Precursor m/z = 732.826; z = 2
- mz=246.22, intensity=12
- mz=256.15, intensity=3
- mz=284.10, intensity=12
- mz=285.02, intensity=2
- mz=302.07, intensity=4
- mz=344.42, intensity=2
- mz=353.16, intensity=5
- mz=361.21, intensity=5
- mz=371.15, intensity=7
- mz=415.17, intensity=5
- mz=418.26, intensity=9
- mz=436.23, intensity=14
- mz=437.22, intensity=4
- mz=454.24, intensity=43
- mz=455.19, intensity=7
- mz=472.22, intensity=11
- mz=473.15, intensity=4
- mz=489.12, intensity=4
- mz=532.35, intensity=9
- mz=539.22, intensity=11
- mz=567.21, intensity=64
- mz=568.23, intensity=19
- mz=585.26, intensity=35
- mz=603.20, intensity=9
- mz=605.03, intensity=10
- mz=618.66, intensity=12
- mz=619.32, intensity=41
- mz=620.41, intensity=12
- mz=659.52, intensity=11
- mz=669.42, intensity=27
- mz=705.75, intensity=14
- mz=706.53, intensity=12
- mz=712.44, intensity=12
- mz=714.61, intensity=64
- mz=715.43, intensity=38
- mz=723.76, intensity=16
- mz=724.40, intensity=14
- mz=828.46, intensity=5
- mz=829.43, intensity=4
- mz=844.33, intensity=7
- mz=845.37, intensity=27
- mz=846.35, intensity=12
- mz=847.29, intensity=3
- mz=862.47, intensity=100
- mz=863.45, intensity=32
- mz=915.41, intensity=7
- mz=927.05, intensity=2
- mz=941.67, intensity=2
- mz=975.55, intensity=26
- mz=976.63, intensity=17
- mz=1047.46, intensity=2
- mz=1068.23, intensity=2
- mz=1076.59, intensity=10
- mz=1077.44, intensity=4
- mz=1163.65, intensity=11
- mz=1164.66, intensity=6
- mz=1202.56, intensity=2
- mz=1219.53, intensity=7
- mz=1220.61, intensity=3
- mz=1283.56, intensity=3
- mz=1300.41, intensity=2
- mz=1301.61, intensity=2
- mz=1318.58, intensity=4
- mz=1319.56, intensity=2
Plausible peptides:
* ED(cam)STIQDSNGDVK | 0.40
* E(cam)DSTIQDSNGDVK | 0.30
Annotation under the best match:
* 862.47 = y8+
* 619.32 = y6+
* 585.26 = b5-H2O+
* 863.45 = y8+ isotope
* 845.37 = y8-NH3+
* 975.55 = y9+
* 976.63 = y9+ isotope
* 723.76 = p-H2O++
* 246.22 = y2+
* 620.41 = y6+ isotope
* 284.10 = b2-H2O+
* 1163.65 = y11+
* 472.22 = b4-H2O+
* 659.52 = y12-H2O++
* 1076.59 = y10+
* 603.20 = b5+
* 418.26 = y4+
* 532.35 = y5+
* 371.15 = b3-H2O+
* 1219.53 = b11+
* 844.33 = y8-H2O+
* 915.41 = b8-H2O+
* 1164.66 = y11+ isotope
* 828.46 = b7-H2O+
* 473.15 = b4-H2O+ isotope
* 1077.44 = y10+ isotope
* 302.07 = b2+
* 1220.61 = b11+ isotope
* 1047.46 = b9+
* 1202.56 = b11-NH3+

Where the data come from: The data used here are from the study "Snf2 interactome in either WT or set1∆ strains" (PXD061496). The origin of the sample is Saccharomyces cerevisiae. Sample conditions: material: Snf2-GFP affinity purification; extract: GFP nanobody pull-down, in-gel trypsin digest. Proteolysis: trypsin. The instrument used was Orbitrap Fusion. Fragment tolerance: 0.5 m/z.